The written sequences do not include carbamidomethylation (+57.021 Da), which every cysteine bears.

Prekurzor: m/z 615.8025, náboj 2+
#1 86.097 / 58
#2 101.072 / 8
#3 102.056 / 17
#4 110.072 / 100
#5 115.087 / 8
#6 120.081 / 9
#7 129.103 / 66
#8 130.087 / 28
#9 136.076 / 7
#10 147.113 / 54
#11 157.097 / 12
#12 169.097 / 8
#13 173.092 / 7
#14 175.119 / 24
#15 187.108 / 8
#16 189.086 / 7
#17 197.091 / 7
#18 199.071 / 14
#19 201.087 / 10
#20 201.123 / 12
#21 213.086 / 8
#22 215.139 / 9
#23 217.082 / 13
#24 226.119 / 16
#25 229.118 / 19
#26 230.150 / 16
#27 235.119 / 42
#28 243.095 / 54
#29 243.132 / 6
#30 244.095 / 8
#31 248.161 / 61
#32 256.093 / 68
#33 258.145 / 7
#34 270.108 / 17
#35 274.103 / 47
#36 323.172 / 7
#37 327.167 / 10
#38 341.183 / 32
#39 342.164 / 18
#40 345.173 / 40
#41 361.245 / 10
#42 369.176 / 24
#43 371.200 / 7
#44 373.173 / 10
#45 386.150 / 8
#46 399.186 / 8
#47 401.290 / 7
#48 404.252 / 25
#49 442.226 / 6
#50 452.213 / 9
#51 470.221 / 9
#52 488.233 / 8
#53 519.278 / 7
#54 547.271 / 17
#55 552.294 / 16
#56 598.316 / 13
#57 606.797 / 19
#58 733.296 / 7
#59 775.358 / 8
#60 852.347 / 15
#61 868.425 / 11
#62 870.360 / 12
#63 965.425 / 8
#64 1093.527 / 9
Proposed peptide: HPQCFAELTK
How sure: very high, 99%
Other candidates: n/a
Mods: only the fixed ones; Mass error: +3.4 ppm; Bonds covered: 6 of 9; Protein: Golgi apparatus protein 1 homolog (F14E5.2, Q19459); Protein positions: 615-624; Precursor neutral mass: 1229.590 Da
Matched peaks:
#1 86.097 / 58 <immonium L/I>
#2 101.072 / 8 <immonium Q>
#3 102.056 / 17 <immonium E>
#4 110.072 / 100 <immonium H>
#5 115.087 / 8 <unassigned>
#6 120.081 / 9 <immonium F>
#7 129.103 / 66 <y1-H2O>
#8 130.087 / 28 <y1-NH3>
#9 136.076 / 7 <unassigned>
#10 147.113 / 54 <y1>
#11 157.097 / 12 <unassigned>
#12 169.097 / 8 <unassigned>
#13 173.092 / 7 <internal-AE-CO>
#14 175.119 / 24 <unassigned>
#15 187.108 / 8 <unassigned>
#16 189.086 / 7 <unassigned>
#17 197.091 / 7 <unassigned>
#18 199.071 / 14 <unassigned>
#19 201.087 / 10 <internal-AE>
#20 201.123 / 12 <unassigned>
#21 213.086 / 8 <unassigned>
#22 215.139 / 9 <internal-LT>
#23 217.082 / 13 <unassigned>
#24 226.119 / 16 <internal-PQ>
#25 229.118 / 19 <unassigned>
#26 230.150 / 16 <y2-H2O>
#27 235.119 / 42 <b2>
#28 243.095 / 54 <unassigned>
#29 243.132 / 6 <internal-EL>
#30 244.095 / 8 <unassigned>
#31 248.161 / 61 <y2>
#32 256.093 / 68 <unassigned>
#33 258.145 / 7 <unassigned>
#34 270.108 / 17 <unassigned>
#35 274.103 / 47 <unassigned>
#36 323.172 / 7 <unassigned>
#37 327.167 / 10 <unassigned>
#38 341.183 / 32 <unassigned>
#39 342.164 / 18 <unassigned>
#40 345.173 / 40 <unassigned>
#41 361.245 / 10 <y3>
#42 369.176 / 24 <unassigned>
#43 371.200 / 7 <unassigned>
#44 373.173 / 10 <unassigned>
#45 386.150 / 8 <internal-PQC>
#46 399.186 / 8 <unassigned>
#47 401.290 / 7 <unassigned>
#48 404.252 / 25 <unassigned>
#49 442.226 / 6 <unassigned>
#50 452.213 / 9 <unassigned>
#51 470.221 / 9 <unassigned>
#52 488.233 / 8 <unassigned>
#53 519.278 / 7 <unassigned>
#54 547.271 / 17 <y9++>
#55 552.294 / 16 <unassigned>
#56 598.316 / 13 <unassigned>
#57 606.797 / 19 <prec-H2O++>
#58 733.296 / 7 <internal-PQCFAE>
#59 775.358 / 8 <unassigned>
#60 852.347 / 15 <b7-H2O>
#61 868.425 / 11 <y7>
#62 870.360 / 12 <b7>
#63 965.425 / 8 <b8-H2O>
#64 1093.527 / 9 <y9>

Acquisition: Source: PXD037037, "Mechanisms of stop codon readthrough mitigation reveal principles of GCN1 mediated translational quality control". Species listed for the study: Caenorhabditis elegans and Homo sapiens. Enzyme: trypsin. Acquisition details: instrument Q Exactive HF, fragmentation HCD.